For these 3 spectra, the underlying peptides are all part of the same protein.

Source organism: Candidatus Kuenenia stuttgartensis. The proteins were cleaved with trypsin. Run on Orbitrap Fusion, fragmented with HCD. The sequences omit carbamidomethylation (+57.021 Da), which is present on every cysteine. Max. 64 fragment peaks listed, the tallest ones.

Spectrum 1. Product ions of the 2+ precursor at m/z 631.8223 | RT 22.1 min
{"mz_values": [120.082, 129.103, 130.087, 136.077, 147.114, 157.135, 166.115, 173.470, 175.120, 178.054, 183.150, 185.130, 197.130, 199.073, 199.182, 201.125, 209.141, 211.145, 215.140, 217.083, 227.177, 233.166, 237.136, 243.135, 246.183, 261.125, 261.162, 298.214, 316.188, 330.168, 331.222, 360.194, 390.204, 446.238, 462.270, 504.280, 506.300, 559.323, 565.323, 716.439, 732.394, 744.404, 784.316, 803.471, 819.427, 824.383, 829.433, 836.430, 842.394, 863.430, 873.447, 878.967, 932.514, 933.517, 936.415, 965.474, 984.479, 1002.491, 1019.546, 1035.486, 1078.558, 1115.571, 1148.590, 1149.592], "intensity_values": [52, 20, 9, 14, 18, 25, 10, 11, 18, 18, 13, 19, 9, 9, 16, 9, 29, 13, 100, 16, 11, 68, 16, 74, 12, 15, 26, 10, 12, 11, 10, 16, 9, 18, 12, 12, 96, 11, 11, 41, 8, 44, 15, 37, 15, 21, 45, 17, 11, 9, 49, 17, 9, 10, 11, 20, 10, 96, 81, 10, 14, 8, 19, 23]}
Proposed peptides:
* FLEENPASSLR | confident
Assigned peaks: 175.120 y1; 462.270 y4; 744.404 y7; 873.447 y8; 1002.491 y9; 1115.571 y10; 261.162 b2; 390.204 b3; 984.479 y9-H2O; 233.166 a2; 120.082 imm F
Further peaks fit a co-eluting peptide: AIIENYIGQNK/2 at m/z 631.84, with 147.114 y1; 185.130 b2; 298.214 b3; 446.238 y4; 559.323 y5; 836.430 y7; 965.474 y8; 1078.558 y9

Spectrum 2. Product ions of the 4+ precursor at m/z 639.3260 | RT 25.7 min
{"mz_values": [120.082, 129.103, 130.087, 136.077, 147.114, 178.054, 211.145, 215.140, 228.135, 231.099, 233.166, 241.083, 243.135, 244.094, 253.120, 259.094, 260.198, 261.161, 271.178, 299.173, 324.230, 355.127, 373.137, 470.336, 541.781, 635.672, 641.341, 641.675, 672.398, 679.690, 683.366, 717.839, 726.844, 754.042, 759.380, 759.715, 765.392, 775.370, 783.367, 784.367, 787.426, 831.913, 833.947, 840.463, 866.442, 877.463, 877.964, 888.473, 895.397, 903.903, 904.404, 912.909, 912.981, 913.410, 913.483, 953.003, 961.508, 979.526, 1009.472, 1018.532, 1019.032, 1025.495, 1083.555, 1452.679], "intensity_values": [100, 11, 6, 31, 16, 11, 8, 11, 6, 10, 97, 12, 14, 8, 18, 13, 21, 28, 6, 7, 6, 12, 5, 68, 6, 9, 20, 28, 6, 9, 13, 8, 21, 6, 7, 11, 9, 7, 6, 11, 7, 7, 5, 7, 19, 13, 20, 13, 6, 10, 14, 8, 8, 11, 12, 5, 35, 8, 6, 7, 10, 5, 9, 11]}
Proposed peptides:
* FLEENPASSLRIDGHTDSDPIIK | confident
Assigned peaks: 147.114 y1; 260.198 y2; 470.336 y4; 672.398 y6; 787.426 y7; 888.473 y8; 541.781 y10++; 833.947 y15++; 877.463 y16++; 912.981 y17++; 961.508 y18++; 641.341 y18+++; 1018.532 y19++; 261.161 b2; 765.392 b14++; 129.103 y1-H2O; 130.087 y1-NH3; 953.003 y18-NH3++; 783.367 b7-H2O; 233.166 a2; 211.145 internal-PI; 215.140 internal-LE-CO; 231.099 internal-EE-CO; 241.083 internal-EE-H2O; 243.135 internal-LE; 244.094 internal-EN; 259.094 internal-EE; 324.230 internal-PII; 355.127 internal-EEN-H2O; 373.137 internal-EEN; 120.082 imm F; 641.675 y18+++ iso1; 877.964 y16++ iso1; 913.483 y17++ iso1; 1019.032 y19++ iso1

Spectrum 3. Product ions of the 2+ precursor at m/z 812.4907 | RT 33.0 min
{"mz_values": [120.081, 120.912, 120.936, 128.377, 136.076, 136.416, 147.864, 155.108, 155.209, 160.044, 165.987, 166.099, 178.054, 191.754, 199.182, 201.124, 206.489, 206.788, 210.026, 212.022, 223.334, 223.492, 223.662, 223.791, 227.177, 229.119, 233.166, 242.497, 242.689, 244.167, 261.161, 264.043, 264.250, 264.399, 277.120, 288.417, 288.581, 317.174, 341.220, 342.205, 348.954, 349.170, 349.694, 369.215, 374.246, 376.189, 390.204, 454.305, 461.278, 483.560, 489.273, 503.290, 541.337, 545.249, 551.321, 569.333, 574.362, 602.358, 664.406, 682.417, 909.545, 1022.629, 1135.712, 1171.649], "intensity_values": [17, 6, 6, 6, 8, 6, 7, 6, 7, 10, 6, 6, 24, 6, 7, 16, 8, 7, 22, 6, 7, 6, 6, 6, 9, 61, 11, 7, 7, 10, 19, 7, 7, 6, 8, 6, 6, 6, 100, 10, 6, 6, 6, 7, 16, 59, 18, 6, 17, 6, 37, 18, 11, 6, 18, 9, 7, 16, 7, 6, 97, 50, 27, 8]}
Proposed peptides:
* VEFLILPTVASLPPK | confident
Assigned peaks: 244.167 y2; 341.220 y3; 454.305 y4; 541.337 y5; 909.545 y9; 1022.629 y10; 1135.712 y11; 229.119 b2; 376.189 b3; 489.273 b4; 602.358 b5; 201.124 a2; 461.278 a4; 574.362 a5; 199.182 internal-LI-CO; 227.177 internal-LI; 233.166 internal-FL-CO; 261.161 internal-FL; 277.120 internal-EF; 369.215 internal-PTVA; 374.246 internal-FLI; 390.204 internal-EFL; 503.290 internal-EFLI; 569.333 internal-PTVASL; 120.081 imm F

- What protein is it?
  Flagellar motor rotation protein MotB (MotB, Q1PZJ0, Kuenenia stuttgartiensis).

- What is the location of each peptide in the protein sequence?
  FLEENPASSLR (121-131), FLEENPASSLRIDGHTDSDPIIK (121-143), VEFLILPTVASLPPK (203-217).

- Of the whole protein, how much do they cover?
  The protein has 223 residues and they cover 38 of them (17%).